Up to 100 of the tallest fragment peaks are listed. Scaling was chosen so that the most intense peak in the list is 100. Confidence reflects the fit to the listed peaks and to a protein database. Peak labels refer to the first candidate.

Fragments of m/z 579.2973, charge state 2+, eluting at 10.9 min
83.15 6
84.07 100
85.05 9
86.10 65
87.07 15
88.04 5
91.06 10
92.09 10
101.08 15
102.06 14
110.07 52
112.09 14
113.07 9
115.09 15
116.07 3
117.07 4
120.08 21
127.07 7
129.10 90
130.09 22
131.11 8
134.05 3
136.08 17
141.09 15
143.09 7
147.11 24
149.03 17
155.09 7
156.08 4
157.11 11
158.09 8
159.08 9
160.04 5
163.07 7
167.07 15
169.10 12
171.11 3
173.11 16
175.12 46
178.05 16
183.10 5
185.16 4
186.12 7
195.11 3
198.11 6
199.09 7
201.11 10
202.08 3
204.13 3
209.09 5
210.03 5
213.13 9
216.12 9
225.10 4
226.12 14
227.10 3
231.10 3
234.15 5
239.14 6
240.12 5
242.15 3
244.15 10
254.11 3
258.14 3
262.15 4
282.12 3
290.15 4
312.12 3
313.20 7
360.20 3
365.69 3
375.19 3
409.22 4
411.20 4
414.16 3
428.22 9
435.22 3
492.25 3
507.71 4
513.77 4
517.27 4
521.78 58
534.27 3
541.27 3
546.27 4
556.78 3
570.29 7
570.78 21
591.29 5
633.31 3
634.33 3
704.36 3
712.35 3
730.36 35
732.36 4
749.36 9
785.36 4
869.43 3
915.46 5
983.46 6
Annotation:
175.12 y1 +R
262.15 y2 +S
409.22 y3 +F
546.27 y4 +H
633.31 y5 +S
730.36 y6 +P
365.69 y6²⁺
521.78 y9²⁺ +GVR
428.22 b4
749.36 b7 +PSH
375.19 b7²⁺
983.46 b9 +FS
158.09 y1-NH3
244.15 y2-H2O
712.35 y6-H2O
869.43 y7-NH3
435.22 y7-NH3²⁺
254.11 b3-H2O
411.20 b4-NH3
88.04 a1
570.29 precursor-H2O²⁺
570.78 precursor-NH3²⁺
313.20 internal-GVR
110.07 immonium H
112.09 immonium R-NH3
120.08 immonium F
Suggested sequence: N(deam)GVRPSHFSR, secure
Chemical formula: C49H76N18O15
Matched intensity: 31%
Cleavages seen: 7 of 9
From protein: Small ribosomal subunit protein eS19 (Rps19, Q9CZX8)
Protein positions: 85-94
Protein's organism: Mus musculus
Observed mass: 1156.580 Da

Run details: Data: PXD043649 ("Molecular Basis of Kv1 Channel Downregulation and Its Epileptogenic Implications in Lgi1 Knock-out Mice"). The biological source of the sample is Mus musculus. Sample conditions: extract: anti-Kv1.2 immunoprecipitate (CHAPS-solubilised). Digestion: trypsin. Acquisition was done on Q Exactive.